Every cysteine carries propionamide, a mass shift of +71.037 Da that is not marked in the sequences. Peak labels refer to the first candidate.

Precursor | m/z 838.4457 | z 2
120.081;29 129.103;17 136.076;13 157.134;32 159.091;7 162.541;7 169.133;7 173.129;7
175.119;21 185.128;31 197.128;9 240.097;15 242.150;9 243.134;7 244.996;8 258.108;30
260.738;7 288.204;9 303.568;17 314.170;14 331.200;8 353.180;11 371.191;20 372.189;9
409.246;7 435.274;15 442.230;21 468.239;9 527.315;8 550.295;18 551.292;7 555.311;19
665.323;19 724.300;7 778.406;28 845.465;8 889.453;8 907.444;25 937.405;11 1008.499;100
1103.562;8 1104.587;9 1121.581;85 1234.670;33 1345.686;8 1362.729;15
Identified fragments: y1 = 175.119, y2 = 288.204, y3 = 435.274, y4 = 550.295, y5 = 665.323, y6 = 778.406, y7 = 907.444, y8 = 1008.499, y9 = 1121.581, y10 = 1234.670, y11 = 1362.729, b2 = 185.128, b3 = 314.170, b4 = 442.230, b5 = 555.311, y7-H2O = 889.453, y9-H2O = 1103.562, y11-NH3 = 1345.686, a2 = 157.134, a5 = 527.315, internal EQ-H2O = 240.097, internal QL = 242.150, internal LE = 243.134, internal EQ = 258.108, internal LEQ-H2O = 353.180, internal LEQ = 371.191, immonium F = 120.081
Call: ALEQLLTELDDFLR, secure
Modified residues: none; Chemical formula: C75H122N18O25; Precursor mass error: -3.6 ppm; Bond coverage: 12 of 13; Species: Bos taurus; Observed mass: 1674.877 Da; Order taken from the database: A1-L2

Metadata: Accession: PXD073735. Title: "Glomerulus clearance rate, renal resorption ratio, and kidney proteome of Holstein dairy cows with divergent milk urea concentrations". The sample was prepared from Bos taurus. Conditions of this sample: strain: German Holstein; material: kidney cortex and medulla; medium: total mixed ration, 15% crude protein. The digesting enzyme was trypsin. Instrument of acquisition: Q Exactive HF.